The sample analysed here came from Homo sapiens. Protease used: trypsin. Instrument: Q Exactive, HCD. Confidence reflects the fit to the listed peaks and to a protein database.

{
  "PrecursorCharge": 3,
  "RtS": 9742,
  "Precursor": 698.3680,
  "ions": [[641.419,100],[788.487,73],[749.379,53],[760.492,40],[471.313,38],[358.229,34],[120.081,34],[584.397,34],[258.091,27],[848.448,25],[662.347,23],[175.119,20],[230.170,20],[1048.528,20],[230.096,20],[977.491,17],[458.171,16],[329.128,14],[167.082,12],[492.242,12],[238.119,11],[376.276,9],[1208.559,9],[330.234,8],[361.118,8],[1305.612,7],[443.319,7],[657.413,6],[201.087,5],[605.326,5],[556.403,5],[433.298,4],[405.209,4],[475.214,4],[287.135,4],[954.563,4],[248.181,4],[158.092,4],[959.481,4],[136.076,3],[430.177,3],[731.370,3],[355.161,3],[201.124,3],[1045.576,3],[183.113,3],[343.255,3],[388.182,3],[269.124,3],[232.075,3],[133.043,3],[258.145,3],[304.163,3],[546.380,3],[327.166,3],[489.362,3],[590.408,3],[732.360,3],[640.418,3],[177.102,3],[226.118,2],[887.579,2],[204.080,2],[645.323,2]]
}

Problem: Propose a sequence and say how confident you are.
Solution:
#1 [TMT6plex]-QLLGFPC[Carbamidomethyl]AEVSGLSTER, 0.99

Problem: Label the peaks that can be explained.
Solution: 175.119 = y1, 304.163 = y2, 405.209 = y3, 492.242 = y4, 605.326 = y5, 662.347 = y6, 749.379 = y7, 848.448 = y8, 977.491 = y9, 1048.528 = y10, 1208.559 = y11, 1305.612 = y12, 358.229 = b1, 471.313 = b2, 584.397 = b3, 641.419 = b4, 788.487 = b5, 1045.576 = b7, 158.092 = y1-NH3, 287.135 = y2-NH3, 388.182 = y3-NH3, 475.214 = y4-NH3, 645.323 = y6-NH3, 731.370 = y7-H2O, 732.360 = y7-NH3, 959.481 = y9-H2O, 330.234 = a1, 443.319 = a2, 556.403 = a3, 760.492 = a5, 183.113 = int. LS-H2O, 201.087 = int. AE, 201.124 = int. LS, 204.080 = int. C[Carbamidomethyl]A-CO, 230.096 = int. PC[Carbamidomethyl]-CO, 232.075 = int. C[Carbamidomethyl]A, 258.091 = int. PC[Carbamidomethyl], 258.145 = int. SGL, 329.128 = int. PC[Carbamidomethyl]A, 361.118 = int. C[Carbamidomethyl]AE, 458.171 = int. PC[Carbamidomethyl]AE, 120.081 = Imm-F, 133.043 = Imm-C(cam), 230.170 = whole tag

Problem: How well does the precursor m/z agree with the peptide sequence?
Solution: With a calculated m/z of 698.3681, the error comes to -0.2 ppm.

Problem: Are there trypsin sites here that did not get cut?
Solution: No.

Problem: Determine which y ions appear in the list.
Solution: y1, y2, y3, y4, y5, y6, y7, y8, y9, y10, y11 and y12.